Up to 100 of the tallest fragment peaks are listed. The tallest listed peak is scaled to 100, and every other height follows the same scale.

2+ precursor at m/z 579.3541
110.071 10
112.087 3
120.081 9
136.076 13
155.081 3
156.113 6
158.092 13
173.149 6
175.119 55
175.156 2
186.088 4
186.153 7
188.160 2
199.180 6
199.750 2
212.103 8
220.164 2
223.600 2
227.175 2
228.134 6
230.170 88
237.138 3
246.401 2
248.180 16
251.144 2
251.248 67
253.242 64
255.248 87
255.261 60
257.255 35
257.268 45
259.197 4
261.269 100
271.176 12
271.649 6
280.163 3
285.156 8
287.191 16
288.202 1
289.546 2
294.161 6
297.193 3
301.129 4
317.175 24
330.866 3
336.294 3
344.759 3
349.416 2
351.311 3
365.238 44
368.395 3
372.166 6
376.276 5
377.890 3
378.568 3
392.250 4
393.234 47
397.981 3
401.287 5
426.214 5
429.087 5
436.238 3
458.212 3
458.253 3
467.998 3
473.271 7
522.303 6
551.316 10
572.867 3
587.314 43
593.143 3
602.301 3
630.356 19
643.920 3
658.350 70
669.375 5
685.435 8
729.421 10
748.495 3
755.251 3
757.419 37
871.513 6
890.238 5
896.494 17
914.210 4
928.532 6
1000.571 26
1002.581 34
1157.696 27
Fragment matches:
175.12 y1+
288.20 y2+
401.29 y3+
685.44 y6+
871.51 y7+
287.19 b1+
473.27 b2+
587.31 b3+
658.35 b4+
757.42 b5+
158.09 y1-NH3+
271.18 y2-NH3+
259.20 a1+
630.36 a4+
729.42 a5+
1157.70 prec+
285.16 int NAV
372.17 int WNA
112.09 immonium R-NH3
230.17 whole tag
Plausible peptides:
- [TMT6plex]-GWNAVLLR: almost certain, 99%
Modifications: a TMT 6/10/11-plex tag on the N-terminus
Explained intensity: 33%
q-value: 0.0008
Protein: UDP-glucose 4-epimerase (A0A3Q2FNY4)
Residues: 177-184
Organism: Cyprinodon variegatus
Neutral mass: 1156.694 Da

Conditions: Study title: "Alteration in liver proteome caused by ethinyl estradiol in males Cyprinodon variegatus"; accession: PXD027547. The sample derives from Cyprinodon variegatus. The study asks how the synthetic estrogen ethinyl estradiol changes the liver proteome of adult male sheepshead minnow. Fish were exposed to 100 ng/L ethinyl estradiol or a DMSO solvent control for 7 days. Five pools per treatment, each of three fish, were labelled in one TMT10-plex set and split into 8 fractions. Sample details: run type: fraction series; material: liver; sex: male; TMT mix: 5 ethinyl estradiol 100 ng/L pools and 5 solvent control (DMSO) pools; time: 7 days exposure. Enzyme: trypsin. Instrument: LTQ Orbitrap Elite.